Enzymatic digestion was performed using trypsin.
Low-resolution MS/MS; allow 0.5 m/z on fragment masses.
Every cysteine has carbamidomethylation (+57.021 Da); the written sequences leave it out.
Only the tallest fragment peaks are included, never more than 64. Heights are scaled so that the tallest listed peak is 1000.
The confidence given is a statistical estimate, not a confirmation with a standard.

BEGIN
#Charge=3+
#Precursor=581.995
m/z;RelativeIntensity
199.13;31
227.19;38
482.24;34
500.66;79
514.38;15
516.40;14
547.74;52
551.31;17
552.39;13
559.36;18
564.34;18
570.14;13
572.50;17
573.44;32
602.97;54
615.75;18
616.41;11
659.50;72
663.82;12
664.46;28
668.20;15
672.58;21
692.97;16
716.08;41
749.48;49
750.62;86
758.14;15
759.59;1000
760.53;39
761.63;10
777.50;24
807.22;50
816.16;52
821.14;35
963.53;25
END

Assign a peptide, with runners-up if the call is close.
- LLSLLTALCEETRPK [0.99]

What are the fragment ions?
[(602.97, "y10^2"), (659.50, "y11^2"), (716.08, "y12^2"), (816.16, "y14^2"), (227.19, "b2"), (199.13, "a2"), (750.62, "y13-H2O^2 or b13^2"), (759.59, "y13^2 or y6")]

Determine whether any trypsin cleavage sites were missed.
Missed sites: 0.

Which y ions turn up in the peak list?
y10, y11, y12 and y14.

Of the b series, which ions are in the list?
b2.

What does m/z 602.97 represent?
The identity of the m/z 602.97 peak is y10^2: the last 10 residues (TALCEETRPK), charge 2+.